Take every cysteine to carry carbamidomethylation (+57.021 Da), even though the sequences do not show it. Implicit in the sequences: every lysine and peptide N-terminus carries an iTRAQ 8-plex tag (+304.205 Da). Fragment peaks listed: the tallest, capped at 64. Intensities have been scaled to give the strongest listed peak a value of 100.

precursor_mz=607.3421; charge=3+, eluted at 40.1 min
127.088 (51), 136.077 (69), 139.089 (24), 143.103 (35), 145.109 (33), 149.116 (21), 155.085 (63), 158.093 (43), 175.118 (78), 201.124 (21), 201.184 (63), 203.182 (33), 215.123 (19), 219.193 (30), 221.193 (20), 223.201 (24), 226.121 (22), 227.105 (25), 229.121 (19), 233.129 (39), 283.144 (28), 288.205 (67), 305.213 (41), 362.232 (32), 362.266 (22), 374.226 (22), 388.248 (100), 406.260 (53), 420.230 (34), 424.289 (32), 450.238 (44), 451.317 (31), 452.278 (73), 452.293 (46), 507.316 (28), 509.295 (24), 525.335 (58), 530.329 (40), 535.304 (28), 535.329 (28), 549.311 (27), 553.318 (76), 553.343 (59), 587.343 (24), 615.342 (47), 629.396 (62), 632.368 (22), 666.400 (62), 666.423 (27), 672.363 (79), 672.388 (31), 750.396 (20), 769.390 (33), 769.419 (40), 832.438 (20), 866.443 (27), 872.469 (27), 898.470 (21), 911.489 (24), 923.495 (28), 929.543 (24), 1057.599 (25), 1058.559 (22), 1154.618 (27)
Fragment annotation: 175.118 (y1+); 288.205 (y2+); 530.329 (y4+); 629.396 (y5+); 872.469 (y7+); 1154.618 (y11+); 406.260 (b1+); 666.423 (b3+); 158.093 (y1-NH3+); 911.489 (y8-H2O+); 525.335 (a2+); 305.213 (cleaved tag)
ID: TFLPGAGNEVLELR, probability 0.99
Theoretical neutral mass: 1819.0147 Da; Explained intensity: 23%; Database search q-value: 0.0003; Species: Felis catus

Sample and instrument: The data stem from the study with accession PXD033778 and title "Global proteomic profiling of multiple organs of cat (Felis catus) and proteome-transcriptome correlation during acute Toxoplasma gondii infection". Sample from Felis catus. Conditions of this sample: time: 7 days post-infection. Peptides were generated by digestion with trypsin. Run on TripleTOF 5600.